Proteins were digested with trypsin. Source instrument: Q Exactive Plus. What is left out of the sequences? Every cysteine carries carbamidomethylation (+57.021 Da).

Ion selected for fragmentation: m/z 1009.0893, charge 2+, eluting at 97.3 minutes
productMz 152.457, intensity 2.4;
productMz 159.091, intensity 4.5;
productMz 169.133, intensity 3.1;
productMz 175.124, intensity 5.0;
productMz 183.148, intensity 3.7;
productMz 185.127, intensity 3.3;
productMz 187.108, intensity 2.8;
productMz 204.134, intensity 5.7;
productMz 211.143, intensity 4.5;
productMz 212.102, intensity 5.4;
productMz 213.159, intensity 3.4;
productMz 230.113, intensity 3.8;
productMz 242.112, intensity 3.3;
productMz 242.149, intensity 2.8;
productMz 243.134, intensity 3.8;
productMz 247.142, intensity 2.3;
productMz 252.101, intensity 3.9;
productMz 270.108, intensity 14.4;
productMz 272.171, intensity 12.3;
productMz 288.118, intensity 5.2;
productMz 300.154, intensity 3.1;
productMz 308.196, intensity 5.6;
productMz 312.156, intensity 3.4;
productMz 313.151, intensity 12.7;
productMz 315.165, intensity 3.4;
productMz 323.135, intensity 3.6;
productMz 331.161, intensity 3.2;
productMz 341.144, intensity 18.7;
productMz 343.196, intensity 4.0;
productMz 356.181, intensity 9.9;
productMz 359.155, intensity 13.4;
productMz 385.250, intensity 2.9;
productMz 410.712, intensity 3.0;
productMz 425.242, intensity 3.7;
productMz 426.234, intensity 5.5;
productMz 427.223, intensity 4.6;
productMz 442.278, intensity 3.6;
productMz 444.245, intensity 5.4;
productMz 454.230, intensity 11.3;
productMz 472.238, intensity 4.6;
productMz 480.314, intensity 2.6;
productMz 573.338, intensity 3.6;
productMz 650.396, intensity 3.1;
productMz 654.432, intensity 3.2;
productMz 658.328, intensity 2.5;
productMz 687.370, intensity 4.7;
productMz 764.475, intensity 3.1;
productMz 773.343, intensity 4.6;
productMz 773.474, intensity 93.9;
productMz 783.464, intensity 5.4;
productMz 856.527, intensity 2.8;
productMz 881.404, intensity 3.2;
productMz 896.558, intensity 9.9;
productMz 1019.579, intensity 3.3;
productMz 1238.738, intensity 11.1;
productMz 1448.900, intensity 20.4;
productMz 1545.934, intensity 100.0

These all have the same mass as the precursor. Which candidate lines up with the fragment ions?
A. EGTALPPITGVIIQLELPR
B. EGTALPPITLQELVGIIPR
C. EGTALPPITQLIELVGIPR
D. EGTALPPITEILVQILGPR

EGTALPPITQLIELVGIPR, candidate C. Series b and y, matched ions: 9 for A, 11 for B, 13 for C and 9 for D.

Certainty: 0.99
Peak identities: 272.171 = y2; 385.250 = y3; 442.278 = y4; 654.432 = y6; 783.464 = y7; 896.558 = y8; 1238.738 = y11; 1448.900 = y13; 1545.934 = y14; 773.474 = y14(2+); 288.118 = b3; 359.155 = b4; 472.238 = b5; 764.475 = y14-18(2+); 856.527 = y16-18(2+); 270.108 = b3-18; 341.144 = b4-18; 454.230 = b5-18; 331.161 = a4; 444.245 = a5; 183.148 = internal-LP-28; 185.127 = internal-AL; 211.143 = internal-LP; 212.102 = internal-TQ-18; 213.159 = internal-LV; 230.113 = internal-TQ; 242.149 = internal-QL; 243.134 = internal-IE; 308.196 = internal-LPP; 343.196 = internal-ITQ